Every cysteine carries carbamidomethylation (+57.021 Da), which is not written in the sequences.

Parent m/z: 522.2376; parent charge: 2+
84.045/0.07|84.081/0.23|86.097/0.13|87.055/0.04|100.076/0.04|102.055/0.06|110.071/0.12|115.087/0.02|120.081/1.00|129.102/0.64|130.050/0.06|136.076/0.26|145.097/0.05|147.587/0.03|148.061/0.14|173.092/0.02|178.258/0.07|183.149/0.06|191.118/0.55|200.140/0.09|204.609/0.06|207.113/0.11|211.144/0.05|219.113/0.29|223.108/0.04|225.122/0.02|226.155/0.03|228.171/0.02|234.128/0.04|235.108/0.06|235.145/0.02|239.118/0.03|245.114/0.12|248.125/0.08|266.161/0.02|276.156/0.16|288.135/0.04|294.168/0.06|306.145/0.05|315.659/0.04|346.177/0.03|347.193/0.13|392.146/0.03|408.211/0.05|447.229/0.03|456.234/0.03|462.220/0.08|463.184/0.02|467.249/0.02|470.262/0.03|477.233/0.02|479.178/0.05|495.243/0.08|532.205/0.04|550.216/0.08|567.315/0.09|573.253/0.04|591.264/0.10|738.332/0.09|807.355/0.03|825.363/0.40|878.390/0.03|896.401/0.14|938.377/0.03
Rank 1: FASFEDAKE
Posterior probability: 99%
Lower-ranked matches: -
Mods: none
Chemical formula: C47H66N10O17
Calculated mass: 1042.4607 Da
Share of listed intensity explained: 58%
Cleavages seen: 7 of 8
Species: Homo sapiens
Measured neutral mass: 1042.461 Da
Order taken from the database: F1-A2
Identified fragments:
148.061	y1
276.156	y2
347.193	y3
462.220	y4
591.264	y5
738.332	y6
825.363	y7
219.113	b2
306.145	b3
130.050	y1-H2O
573.253	y5-H2O
807.355	y7-H2O
288.135	b3-H2O
191.118	a2
200.140	internal AK
207.113	internal SF-CO
235.108	internal SF
392.146	internal FED
463.184	internal FEDA
479.178	internal SFED
84.045	imm. E-H2O
84.081	imm. K-NH3
102.055	imm. E
120.081	imm. F

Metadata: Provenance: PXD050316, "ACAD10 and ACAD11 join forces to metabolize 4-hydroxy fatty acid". Species: Homo sapiens. HA/SBP-tagged ACAD10 affinity-purified from HepG2 lysate with anti-HA or streptavidin beads; S-Trap digestion with trypsin/LysC; nano-LC reversed-phase C18 gradient; Orbitrap Fusion Lumos DDA with HCD, Orbitrap MS1/MS2; Proteome Discoverer Sequest search. Conditions of this sample: material: cell lysate affinity pull-down; extract: anti-HA pull-down. Spectra were recorded on Orbitrap Fusion Lumos using HCD fragmentation.